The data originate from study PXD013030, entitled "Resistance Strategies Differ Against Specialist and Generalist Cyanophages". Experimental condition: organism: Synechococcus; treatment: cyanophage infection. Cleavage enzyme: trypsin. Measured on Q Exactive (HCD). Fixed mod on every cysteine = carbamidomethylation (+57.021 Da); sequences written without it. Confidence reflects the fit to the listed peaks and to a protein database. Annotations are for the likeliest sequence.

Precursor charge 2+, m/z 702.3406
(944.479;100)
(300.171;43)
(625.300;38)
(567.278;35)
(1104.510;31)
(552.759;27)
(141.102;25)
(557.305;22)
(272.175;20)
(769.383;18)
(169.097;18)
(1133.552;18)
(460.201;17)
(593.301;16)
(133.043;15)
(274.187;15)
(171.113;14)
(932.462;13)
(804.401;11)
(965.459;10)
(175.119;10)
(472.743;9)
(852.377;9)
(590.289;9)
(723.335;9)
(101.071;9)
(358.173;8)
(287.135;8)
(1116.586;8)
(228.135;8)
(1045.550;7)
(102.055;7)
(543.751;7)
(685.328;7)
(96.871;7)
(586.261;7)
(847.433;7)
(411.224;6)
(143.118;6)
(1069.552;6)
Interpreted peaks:
  175.119 y1
  590.289 y6
  847.433 y9
  944.479 y10
  472.743 y10++
  1104.510 y11
  552.759 y11++
  300.171 b2
  460.201 b3
  287.135 y6-NH3++
  543.751 y11-H2O++
  272.175 a2
  102.055 imm(E)
  133.043 imm(C(cam))
First choice: IWCPGSLAEAGSR
Probability: 90%
Mods: only the fixed ones | Elemental formula: C60H94N18O19S | Calculated mass: 1402.6663 Da | Intensity explained: 47% | Bonds covered: 5 of 12 | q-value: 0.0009 | Observed mass: 1402.667 Da | Residues the ladder does not order: I1-W2, G5-L7, A8-S12
Likely interfering peptide: GLVPAIEAADAM[Oxidation]TK [z=2] - b2 171.113, y7 723.335, y8 852.377, y9 965.459, y11 1133.552